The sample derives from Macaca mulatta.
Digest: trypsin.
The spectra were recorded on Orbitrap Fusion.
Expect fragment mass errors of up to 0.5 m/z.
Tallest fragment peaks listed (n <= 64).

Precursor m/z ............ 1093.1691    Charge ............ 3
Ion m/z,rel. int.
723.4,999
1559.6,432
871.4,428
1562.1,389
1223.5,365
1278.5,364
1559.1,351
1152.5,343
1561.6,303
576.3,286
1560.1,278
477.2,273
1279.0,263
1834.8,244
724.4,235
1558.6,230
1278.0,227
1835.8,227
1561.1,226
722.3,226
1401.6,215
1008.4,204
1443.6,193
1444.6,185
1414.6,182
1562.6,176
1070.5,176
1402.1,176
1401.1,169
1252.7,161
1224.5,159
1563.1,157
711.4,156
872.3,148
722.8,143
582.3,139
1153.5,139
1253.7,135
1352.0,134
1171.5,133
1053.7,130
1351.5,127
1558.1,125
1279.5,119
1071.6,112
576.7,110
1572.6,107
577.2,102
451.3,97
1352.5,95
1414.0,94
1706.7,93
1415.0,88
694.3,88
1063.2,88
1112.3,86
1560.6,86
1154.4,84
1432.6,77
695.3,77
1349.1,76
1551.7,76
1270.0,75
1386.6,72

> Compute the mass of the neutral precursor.
Mass (neutral) 3276.485 Da, computed as (m/z − 1.00728) × 3.

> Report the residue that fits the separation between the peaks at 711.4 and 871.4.
The observed gap, 160.0, agrees with the residue mass of cysteine (C) with carbamidomethylation, 160.0.

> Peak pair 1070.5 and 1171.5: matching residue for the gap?
The gap amounts to 101.0; the matching residue is threonine (T) at residue mass 101.0.

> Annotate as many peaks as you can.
[(451.3, "y1"), (582.3, "y2"), (711.4, "y3"), (871.4, "y4"), (1008.4, "y5"), (1152.5, "y7"), (576.7, "y7^2"), (1223.5, "y8"), (1386.6, "y9"), (1443.6, "y10"), (722.3, "y10^2"), (1572.6, "y11"), (1278.5, "y19^2"), (1352.0, "y20^2"), (1401.6, "y21^2"), (477.2, "b2"), (576.3, "b3"), (723.4, "b4"), (1070.5, "b7"), (1171.5, "b8"), (1432.6, "b10"), (1834.8, "b13"), (1349.1, "b21^2"), (1414.0, "b22^2"), (1270.0, "y19-17^2"), (694.3, "y3-17 or y9^2"), (724.4, "b4 M+1"), (872.3, "y4 M+1"), (1071.6, "b7 M+1"), (1224.5, "y8 M+1"), (1444.6, "y10 M+1"), (1835.8, "b13 M+1")]

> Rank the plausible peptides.
(+304.21)-GDVFPSYTC(+57.02)TC(+57.02)LEGYAGSHC(+57.02)EMK(+304.21), probability 99%

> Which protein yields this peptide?
Lactadherin isoform a (MFGE8, G7MYS0), residues 47 to 69.

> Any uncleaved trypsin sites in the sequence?
Zero missed sites.

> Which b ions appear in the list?
b2, b3, b4, b7, b8, b10, b13, b21 and b22.

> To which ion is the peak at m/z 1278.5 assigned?
m/z 1278.5 is assigned as y19^2, that is, the last 19 residues (PSYTCTCLEGYAGSHCEMK), charge 2+.